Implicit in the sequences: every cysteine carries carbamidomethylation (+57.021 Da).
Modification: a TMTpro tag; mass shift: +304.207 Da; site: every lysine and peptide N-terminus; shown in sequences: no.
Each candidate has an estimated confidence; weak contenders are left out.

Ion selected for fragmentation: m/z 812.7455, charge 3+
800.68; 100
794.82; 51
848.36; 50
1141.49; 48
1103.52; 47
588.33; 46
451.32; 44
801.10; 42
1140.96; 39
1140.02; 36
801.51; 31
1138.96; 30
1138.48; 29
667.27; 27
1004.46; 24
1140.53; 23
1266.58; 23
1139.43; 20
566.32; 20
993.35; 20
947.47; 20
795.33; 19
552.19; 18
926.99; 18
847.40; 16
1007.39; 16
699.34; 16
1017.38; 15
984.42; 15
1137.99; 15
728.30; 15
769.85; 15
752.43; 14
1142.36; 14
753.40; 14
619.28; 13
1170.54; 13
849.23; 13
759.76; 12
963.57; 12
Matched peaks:
794.82 y10²⁺
848.36 b5
1103.52 b8
588.33 y2
451.32 y1
667.27 y7²⁺
1004.46 b7
1266.58 b9
993.35 b14²⁺
947.47 b6
552.19 b8²⁺
847.40 y4
1007.39 y5
699.34 y3-NH3
1017.38 y14²⁺
984.42 b14-H2O²⁺
1170.54 y6
849.23 b5+i
Proposed sequence: VEAEDVGVYYCMQHK 99%
Modified residues: only the fixed ones
Elemental formula: C95[13C]14H168N22[15N]4O32S2
Calculated monoisotopic mass: 2435.2110 Da
Share of listed intensity explained: 45%
Cleavages seen: 10 of 14
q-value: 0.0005
Observed mass: 2435.215 Da
Residues whose order the peaks leave open: E2-D5, M12-Q13

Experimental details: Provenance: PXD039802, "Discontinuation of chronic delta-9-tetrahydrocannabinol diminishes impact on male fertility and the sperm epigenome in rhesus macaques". Sample origin: Macaca mulatta. Experimental condition: run type: fraction series; material: seminal fluid; mixed conditions: pre-THC, moderate THC, heavy THC and post-discontinuation samples plus pooled reference. Proteins were proteolysed with trypsin. Spectrometer: Orbitrap Fusion. MS2 resolution: low (0.5 m/z tolerance).